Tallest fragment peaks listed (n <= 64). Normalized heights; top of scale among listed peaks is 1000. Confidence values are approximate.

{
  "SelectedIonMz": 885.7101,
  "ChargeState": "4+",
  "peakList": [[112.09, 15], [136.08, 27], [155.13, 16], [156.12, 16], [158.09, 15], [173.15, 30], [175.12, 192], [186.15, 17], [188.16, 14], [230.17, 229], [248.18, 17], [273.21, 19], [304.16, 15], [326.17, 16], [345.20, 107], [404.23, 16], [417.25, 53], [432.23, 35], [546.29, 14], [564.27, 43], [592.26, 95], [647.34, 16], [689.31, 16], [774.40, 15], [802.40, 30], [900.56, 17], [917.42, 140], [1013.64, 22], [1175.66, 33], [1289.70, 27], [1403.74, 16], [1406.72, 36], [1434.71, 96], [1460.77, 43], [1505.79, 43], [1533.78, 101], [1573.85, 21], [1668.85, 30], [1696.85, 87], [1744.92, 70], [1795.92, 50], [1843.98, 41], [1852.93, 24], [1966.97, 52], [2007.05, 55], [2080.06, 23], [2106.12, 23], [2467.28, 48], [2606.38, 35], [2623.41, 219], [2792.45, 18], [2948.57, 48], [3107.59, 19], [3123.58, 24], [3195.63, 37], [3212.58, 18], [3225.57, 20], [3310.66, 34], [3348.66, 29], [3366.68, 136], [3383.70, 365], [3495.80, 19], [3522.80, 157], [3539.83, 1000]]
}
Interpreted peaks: 175.12 y1 +R | 304.16 y2 +E | 417.25 y3 +L | 546.29 y4 +E | 647.34 y5 +T | 1175.66 y8 +GNK(tmt) | 1289.70 y9 +N | 1403.74 y10 +N | 1460.77 y11 +G | 1573.85 y12 +L | 1744.92 y14 +GN | 1843.98 y15 +V | 2007.05 y16 +Y | 2106.12 y17 +V | 2623.41 y19 +C(cam)K(tmt) | 2948.57 y22 +PLD | 3195.63 y24 +SC(cam) | 345.20 b1 +(tmt)-D | 432.23 b2 +S | 592.26 b3 +C(cam) | 689.31 b4 +P | 802.40 b5 +L | 917.42 b6 +D | 1434.71 b8 +C(cam)K(tmt) | 1533.78 b9 +V | 1696.85 b10 +Y | 1795.92 b11 +V | 1852.93 b12 +G | 1966.97 b13 +N | 2080.06 b14 +L | 3123.58 b22 | 158.09 y1-NH3 | 2606.38 y19-NH3 | 3348.66 b24-NH3 | 404.23 a2 | 564.27 a3 | 774.40 a5 | 1406.72 a8 | 1505.79 a9 | 1668.85 a10 | 3539.83 prec | 326.17 internal-PLD | 112.09 immonium R-NH3 | 136.08 immonium Y | 230.17 whole tag
Assignment: (tmt)-DSC(cam)PLDC(cam)K(tmt)VYVGNLGNNGNK(tmt)TELER - 0.99
Modifications: a TMT 6/10/11-plex tag on the N-terminus, carbamidomethylation on C3, carbamidomethylation on C7, a TMT 6/10/11-plex tag on K8 and a TMT 6/10/11-plex tag on K20
Formula: C141[13C]12H250N39[15N]3O49S2
Calculated mass: 3538.8117 Da
Mass error: -0.1 ppm
Matched intensity: 77%
Protein match: Serine/arginine-rich splicing factor 3 (SRSF3, P84103)
Location: 4-28
Organism: Homo sapiens
Neutral mass: 3538.811 Da

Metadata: Sample origin: Homo sapiens. Conditions of this sample: strain: iPSC line with NKX2-1 GFP and SFTPC tdTomato reporters; material: iPSC-derived alveolar epithelial type 2 cells; genotype: doxycycline-inducible KRAS G12D in AAVS1; extract: whole proteome; tmt mix: doxycycline vs vehicle. Enzyme: trypsin. Data were collected on Q Exactive HF-X. Where isotope peaks gave a fragment's charge, it was converted to its singly charged m/z.